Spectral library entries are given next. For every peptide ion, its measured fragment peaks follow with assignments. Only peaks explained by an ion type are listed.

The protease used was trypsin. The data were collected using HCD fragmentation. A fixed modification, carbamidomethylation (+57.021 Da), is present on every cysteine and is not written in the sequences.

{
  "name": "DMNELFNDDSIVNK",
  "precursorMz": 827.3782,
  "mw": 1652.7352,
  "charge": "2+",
  "moz": [1051.509,261.158,244.093,219.080,904.440,490.160,361.117,360.225,1164.605,790.401,247.075,357.178,560.341,216.098,226.083,1293.629,603.242,462.165,201.124,675.373,218.097,473.135,246.091,244.126,473.309,1407.677,339.165],
  "abundance": [100,74,74,64,59,56,53,53,41,36,33,33,28,27,26,21,17,17,17,16,16,15,14,12,12,10,9],
  "ion": ["y9","y2","internal NE","a2","y8","b4","b3","y3","y10","y7","b2","internal NEL","y5","internal NE-CO","internal NE-H2O","y11","b5","a4","internal SI","y6","internal MN-CO","b4-NH3","internal MN","y2-NH3","y4","y12","internal NEL-H2O"]
}
Reliability: near certain

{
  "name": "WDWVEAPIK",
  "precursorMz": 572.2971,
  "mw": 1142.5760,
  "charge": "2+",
  "moz": [159.092,147.113,129.103,357.251,130.087,842.480,656.395,957.506,302.115,428.288,557.331],
  "abundance": [100,65,51,33,29,29,24,17,17,16,15],
  "ion": ["imm(W)","y1","y1-H2O","y3","y1-NH3","y7","y6","y8","b2","y4","y5"]
}
Reliability: near certain